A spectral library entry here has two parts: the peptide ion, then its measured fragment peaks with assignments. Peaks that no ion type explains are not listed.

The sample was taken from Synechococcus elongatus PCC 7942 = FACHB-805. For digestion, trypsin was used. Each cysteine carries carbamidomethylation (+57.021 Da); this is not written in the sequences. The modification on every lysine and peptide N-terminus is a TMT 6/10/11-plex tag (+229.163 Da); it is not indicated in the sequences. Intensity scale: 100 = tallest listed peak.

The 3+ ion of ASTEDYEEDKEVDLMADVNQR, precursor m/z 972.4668
<pre>
mz:112.087 ab:6 label:imm(R-NH3)
mz:136.076 ab:7 label:imm(Y)
mz:158.093 ab:8 label:y1-NH3
mz:175.119 ab:50 label:y1
mz:230.170 ab:95 label:cleaved tag
mz:273.212 ab:18 label:a1
mz:286.151 ab:9 label:y2-NH3
mz:301.207 ab:31 label:b1
mz:303.177 ab:11 label:y2
mz:360.245 ab:5 label:a2
mz:388.239 ab:18 label:b2
mz:400.195 ab:14 label:y3-NH3
mz:417.221 ab:11 label:y3
mz:431.197 ab:4 label:DLMA internal
mz:489.287 ab:9 label:b3
mz:499.263 ab:4 label:y4-NH3
mz:516.289 ab:100 label:y4
mz:590.334 ab:6 label:a4
mz:618.330 ab:15 label:b4
mz:631.316 ab:10 label:y5
mz:701.405 ab:6 label:DKEV internal
mz:702.353 ab:9 label:y6
mz:733.356 ab:59 label:b5
mz:813.898 ab:10 label:b10++
mz:823.942 ab:63 label:y12++
mz:833.394 ab:14 label:y7
mz:878.421 ab:25 label:b11++
mz:881.455 ab:8 label:y13++
mz:896.419 ab:12 label:b6
mz:927.955 ab:12 label:b12++
mz:945.979 ab:4 label:y14++
mz:946.478 ab:74 label:y8
mz:966.462 ab:4 label:p-H2O+++
mz:966.802 ab:18 label:p-NH3+++
mz:976.464 ab:6 label:b13-H2O++
mz:985.468 ab:60 label:b13++
mz:997.470 ab:4 label:a7
mz:1025.464 ab:12 label:b7
mz:1042.010 ab:17 label:b14++
mz:1061.505 ab:18 label:y9
mz:1092.032 ab:18 label:y16++
mz:1107.526 ab:7 label:b15++
mz:1126.509 ab:4 label:a8
mz:1143.054 ab:4 label:b16++
mz:1154.509 ab:8 label:b8
mz:1160.574 ab:18 label:y10
mz:1200.564 ab:22 label:b17++
mz:1201.065 ab:40 label:b17++ 13C
mz:1250.102 ab:4 label:b18++
mz:1269.535 ab:37 label:b9
mz:1289.618 ab:10 label:y11
mz:1308.109 ab:6 label:y20++
</pre>
Probability correct: 99%

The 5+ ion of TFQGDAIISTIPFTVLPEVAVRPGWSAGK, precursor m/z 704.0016
<pre>
mz:120.081 ab:59 label:imm(F)
mz:159.092 ab:7 label:imm(W)
mz:230.170 ab:64 label:cleaved tag
mz:328.166 ab:21 label:PFT-H2O internal
mz:346.176 ab:17 label:PFT internal
mz:376.276 ab:66 label:y1
mz:433.298 ab:10 label:y2
mz:445.245 ab:9 label:PFTV internal
mz:478.286 ab:7 label:b2
mz:606.346 ab:7 label:b3
mz:629.368 ab:14 label:y10++
mz:678.902 ab:20 label:y11++
mz:743.423 ab:19 label:y12++
mz:778.394 ab:37 label:b5
mz:791.949 ab:100 label:y13++
mz:848.492 ab:17 label:y14++
mz:849.431 ab:60 label:b6
mz:898.025 ab:7 label:y15++
mz:931.522 ab:11 label:y7
mz:962.515 ab:35 label:b7
mz:1022.085 ab:6 label:y17++
mz:1070.609 ab:11 label:y18++
mz:1245.668 ab:7 label:b10-H2O
mz:1582.899 ab:8 label:y13
</pre>
Probability correct: 99%

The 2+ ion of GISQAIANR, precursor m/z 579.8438
<pre>
mz:112.087 ab:8 label:imm(R-NH3)
mz:158.093 ab:16 label:y1-NH3
mz:175.119 ab:55 label:y1
mz:230.171 ab:100 label:cleaved tag
mz:272.135 ab:17 label:y2-NH3
mz:287.135 ab:8 label:SQA internal
mz:287.192 ab:19 label:b1
mz:329.182 ab:5 label:ISQ internal
mz:343.173 ab:6 label:y3-NH3
mz:360.199 ab:9 label:y3
mz:372.281 ab:19 label:a2
mz:400.217 ab:5 label:ISQA internal
mz:400.275 ab:17 label:b2
mz:487.307 ab:10 label:b3
mz:544.322 ab:4 label:y5
mz:570.839 ab:7 label:p-H2O++
mz:571.330 ab:13 label:p-NH3++
mz:597.358 ab:4 label:b4-H2O
mz:615.367 ab:29 label:b4
mz:658.409 ab:14 label:a5
mz:672.378 ab:7 label:y6
mz:686.404 ab:63 label:b5
mz:759.411 ab:22 label:y7
mz:799.488 ab:12 label:b6
mz:870.525 ab:13 label:b7
mz:872.493 ab:4 label:y8
</pre>
Probability correct: 99%

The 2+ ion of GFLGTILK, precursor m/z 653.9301
<pre>
mz:120.081 ab:21 label:imm(F)
mz:230.170 ab:100 label:cleaved tag
mz:259.197 ab:6 label:a1
mz:287.192 ab:20 label:b1
mz:376.276 ab:37 label:y1
mz:406.265 ab:14 label:a2
mz:434.261 ab:26 label:b2
mz:489.360 ab:22 label:y2
mz:519.350 ab:8 label:a3
mz:547.346 ab:15 label:b3
mz:602.445 ab:7 label:y3
mz:604.366 ab:11 label:b4
mz:644.924 ab:3 label:p-H2O++
mz:677.424 ab:5 label:a5
mz:687.402 ab:3 label:b5-H2O
mz:703.493 ab:6 label:y4
mz:705.413 ab:22 label:b5
mz:760.513 ab:18 label:y5
mz:790.502 ab:6 label:a6
mz:818.499 ab:17 label:b6
mz:873.598 ab:9 label:y6
mz:931.582 ab:11 label:b7
mz:1020.666 ab:5 label:y7
</pre>
Probability correct: 99%